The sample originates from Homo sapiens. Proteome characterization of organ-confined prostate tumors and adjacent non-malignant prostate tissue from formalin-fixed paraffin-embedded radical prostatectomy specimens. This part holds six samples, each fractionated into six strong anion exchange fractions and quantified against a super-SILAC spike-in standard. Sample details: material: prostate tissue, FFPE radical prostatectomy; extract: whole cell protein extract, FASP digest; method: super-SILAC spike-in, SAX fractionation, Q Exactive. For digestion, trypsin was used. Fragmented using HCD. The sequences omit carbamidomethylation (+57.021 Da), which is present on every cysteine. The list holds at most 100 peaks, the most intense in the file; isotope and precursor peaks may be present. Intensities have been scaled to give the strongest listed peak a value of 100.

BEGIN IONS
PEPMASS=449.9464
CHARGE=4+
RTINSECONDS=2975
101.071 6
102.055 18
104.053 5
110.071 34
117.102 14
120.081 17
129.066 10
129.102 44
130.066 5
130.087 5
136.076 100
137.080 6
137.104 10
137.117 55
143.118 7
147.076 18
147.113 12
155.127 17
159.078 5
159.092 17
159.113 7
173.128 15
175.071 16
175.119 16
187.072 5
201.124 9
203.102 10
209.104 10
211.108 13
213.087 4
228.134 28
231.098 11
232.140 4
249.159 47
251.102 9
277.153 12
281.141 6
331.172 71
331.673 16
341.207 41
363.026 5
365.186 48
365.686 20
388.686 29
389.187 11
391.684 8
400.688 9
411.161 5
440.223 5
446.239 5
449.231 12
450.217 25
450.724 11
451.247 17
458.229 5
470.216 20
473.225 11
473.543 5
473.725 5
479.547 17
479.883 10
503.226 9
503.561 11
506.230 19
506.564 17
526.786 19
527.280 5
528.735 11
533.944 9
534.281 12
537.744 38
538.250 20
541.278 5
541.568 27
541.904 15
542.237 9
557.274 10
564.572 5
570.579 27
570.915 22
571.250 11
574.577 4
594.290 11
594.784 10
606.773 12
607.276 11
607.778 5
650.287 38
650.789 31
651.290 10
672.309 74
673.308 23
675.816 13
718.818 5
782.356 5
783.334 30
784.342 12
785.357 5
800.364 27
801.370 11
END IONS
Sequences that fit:
* SSDAHSSWYN(deam)GRSEGR, 99%
Elemental formula: C73H105N25O29; Calculated mass: 1795.7510 Da; Backbone bonds with an ion: 11 of 15; From protein: RNA-binding motif protein, X-linked 2 (RBMX2, Q9Y388); Residues: 272-287; Order not shown by the fragments: S7-W8, G11-E14
Peak labels: 136.076 (Y immonium), 331.172 (y6++), 650.287 (y11++), 110.071 (H immonium), 650.789 (y11++ iso1), 388.686 (y7++), 570.579 (y15+++), 541.568 (y14+++), 570.915 (y15+++ iso1), 470.216 (y8++), 102.055 (E immonium), 147.076 (a2), 159.092 (W immonium), 479.547 (y12+++), 175.119 (y1), 175.071 (b2), 331.673 (y6++ iso1), 541.904 (y14+++ iso1), 606.773 (y10++), 607.276 (y10++ iso1), 571.250 (y15+++ iso2), 503.561 (y13+++ iso1), 389.187 (y7++ iso1), 651.290 (y11++ iso2), 479.883 (y12+++ iso1), 542.237 (y14+++ iso2), 503.226 (y13+++), 137.080 (Y immonium iso1), 718.818 (y12++), 411.161 (internal-SDAH), 607.778 (y10++ iso2), 232.140 (y2)